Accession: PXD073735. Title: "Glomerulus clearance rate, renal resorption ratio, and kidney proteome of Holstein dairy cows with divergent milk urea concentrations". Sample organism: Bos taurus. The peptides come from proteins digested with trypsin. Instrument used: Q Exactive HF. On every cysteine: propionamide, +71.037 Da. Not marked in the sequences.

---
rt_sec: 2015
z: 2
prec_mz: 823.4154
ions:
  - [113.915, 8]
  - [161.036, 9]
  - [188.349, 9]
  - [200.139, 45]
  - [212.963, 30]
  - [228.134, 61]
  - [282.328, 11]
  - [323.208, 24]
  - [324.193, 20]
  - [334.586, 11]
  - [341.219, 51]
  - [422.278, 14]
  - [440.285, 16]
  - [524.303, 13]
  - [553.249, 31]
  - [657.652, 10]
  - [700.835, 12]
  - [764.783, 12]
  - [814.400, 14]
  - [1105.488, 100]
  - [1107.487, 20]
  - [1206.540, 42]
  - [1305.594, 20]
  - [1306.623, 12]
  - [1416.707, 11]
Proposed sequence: QVLVTPGNAGTACSEK - probable
Molecular formula: C68H116N20O25S
Calculated monoisotopic mass: 1644.8141 Da
Intensity explained: 76%
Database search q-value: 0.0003
Protein: Trifunctional purine biosynthetic protein adenosine-3 (GART, Q59A32)
Protein positions: 29-44
Taxon: Bos taurus
Measured neutral mass: 1644.816 Da
Stretches of unproven order: Q1-V2, P6-K16
Annotation:
y_11: 1105.488
b_2: 228.134
b_3: 341.219
a_2: 200.139
y_12: 1206.540
y_11^2+: 553.249
b_3-18: 323.208
y_13: 1305.594
b_3-17: 324.193
b_4: 440.285
prec-18^2+: 814.400
b_4-18: 422.278
b_5-17: 524.303
y_14-18^2+: 700.835